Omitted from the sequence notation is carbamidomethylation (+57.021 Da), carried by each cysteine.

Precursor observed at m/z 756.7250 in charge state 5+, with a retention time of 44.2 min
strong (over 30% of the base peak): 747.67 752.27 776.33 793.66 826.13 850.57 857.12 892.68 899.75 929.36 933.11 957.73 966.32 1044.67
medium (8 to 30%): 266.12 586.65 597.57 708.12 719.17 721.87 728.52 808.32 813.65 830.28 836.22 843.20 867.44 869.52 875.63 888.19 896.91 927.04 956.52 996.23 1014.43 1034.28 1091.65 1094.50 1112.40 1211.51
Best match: SSSSASSFGSVVEEQEGGHDDDPGMESQSSSGTPHKR [90%]
Formula: C150H231N47O66S; Backbone bonds with an ion: 7 of 36; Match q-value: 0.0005; Protein: Rap1 GTPase-activating protein 1 isoform X1 (RAP1GAP, A0ABM5EK50); Location: 661-697; Neutral mass: 3778.589 Da; Order taken from the database: S1-V11, E13-E16, H19-D22, P23-Q28, S30-R37
Marked peaks: 869.52 is y8, 956.52 is y9, 793.66 is y15^2+, 1034.28 is y19^2+, 1091.65 is y21^2+, 899.75 is y25^3+, 933.11 is y26^3+, 857.12 is b18^2+, 867.44 is b10-H2O

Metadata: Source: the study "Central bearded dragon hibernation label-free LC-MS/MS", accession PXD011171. The sample comes from Pogona vitticeps. The digestion used trypsin. The instrument used was Orbitrap Fusion Lumos. Fragment tolerance: 0.5 m/z.